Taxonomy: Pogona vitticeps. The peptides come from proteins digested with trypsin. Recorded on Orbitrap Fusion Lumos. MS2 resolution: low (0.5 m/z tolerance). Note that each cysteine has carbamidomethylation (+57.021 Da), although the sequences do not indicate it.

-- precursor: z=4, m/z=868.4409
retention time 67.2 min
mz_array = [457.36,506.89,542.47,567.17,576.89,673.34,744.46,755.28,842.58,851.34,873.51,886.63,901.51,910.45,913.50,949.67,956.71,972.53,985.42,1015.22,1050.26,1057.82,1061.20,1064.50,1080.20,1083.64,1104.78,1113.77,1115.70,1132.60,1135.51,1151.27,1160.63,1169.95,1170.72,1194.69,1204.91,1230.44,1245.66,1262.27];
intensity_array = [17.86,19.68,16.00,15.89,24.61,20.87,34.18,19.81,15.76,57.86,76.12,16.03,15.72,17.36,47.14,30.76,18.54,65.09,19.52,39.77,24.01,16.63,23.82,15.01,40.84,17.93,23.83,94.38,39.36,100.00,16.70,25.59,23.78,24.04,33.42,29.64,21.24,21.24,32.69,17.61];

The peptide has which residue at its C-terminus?
That is lysine (K).

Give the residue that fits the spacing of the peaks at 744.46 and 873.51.
The match is glutamate (E): gap 129.05, residue mass 129.04.

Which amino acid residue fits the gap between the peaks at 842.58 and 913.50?
The residue mass of alanine (A) is 71.04, which matches the gap of 70.92.

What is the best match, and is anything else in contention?
ANLEKAQSAVASAADEAAKAEAQICVEANEAIVK
Match probability: 0.99

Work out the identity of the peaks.
673.34: y6
744.46: y7
873.51: y8
972.53: y9
1132.60: y10
1245.66: y11
1080.20: y20^2
1115.70: y21^2
1151.27: y22^2
1194.69: y23^2
1230.44: y24^2
1015.22: y30^3
755.28: b7
842.58: b8
913.50: b9
457.36: b9^2
506.89: b10^2
1083.64: b11
542.47: b11^2
949.67: b20^2
1113.77: b23^2
1169.95: b24^2
1104.78: b23-H2O^2

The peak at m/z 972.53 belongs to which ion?
At m/z 972.53: y9, corresponding to the last 9 residues (VEANEAIVK), charge 1+.